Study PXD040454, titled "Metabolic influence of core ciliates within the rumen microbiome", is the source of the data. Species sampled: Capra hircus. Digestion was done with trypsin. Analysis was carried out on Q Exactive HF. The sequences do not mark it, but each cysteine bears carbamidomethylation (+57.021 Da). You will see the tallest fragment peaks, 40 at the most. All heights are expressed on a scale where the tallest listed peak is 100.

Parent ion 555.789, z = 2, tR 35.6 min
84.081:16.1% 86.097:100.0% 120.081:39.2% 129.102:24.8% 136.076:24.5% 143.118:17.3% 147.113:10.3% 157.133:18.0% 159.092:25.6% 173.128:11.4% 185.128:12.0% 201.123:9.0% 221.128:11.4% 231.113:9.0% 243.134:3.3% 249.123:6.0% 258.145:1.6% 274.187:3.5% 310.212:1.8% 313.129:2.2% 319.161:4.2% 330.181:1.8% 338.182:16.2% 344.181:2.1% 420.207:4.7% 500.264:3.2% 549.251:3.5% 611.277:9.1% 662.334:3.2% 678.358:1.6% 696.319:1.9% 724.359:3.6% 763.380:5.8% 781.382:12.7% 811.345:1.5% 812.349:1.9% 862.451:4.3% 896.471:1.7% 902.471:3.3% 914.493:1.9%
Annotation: 147.11 y1 +K, 319.16 y3 +N[Deamidated]G, 420.21 y4 +T, 549.25 y5 +E, 662.33 y6 +L, 763.38 y7 +T, 862.45 y8 +V, 249.12 b2 +FT, 129.10 y1-H2O, 231.11 b2-H2O, 330.18 b3-H2O, 221.13 a2, 173.13 int(TV-CO), 201.12 int(TV), 243.13 int(LE), 344.18 int(TLE), 84.08 Imm-K-NH3, 86.10 Imm-L/I, 120.08 Imm-F
Proposed sequence: FTVTLETN[Deamidated]GK (confidence 95%)
Mods: deamidation on N8; Elemental formula: C49H79N11O18; Calculated mass: 1109.5605 Da; Cleavages seen: 7 of 9; Neutral mass: 1109.563 Da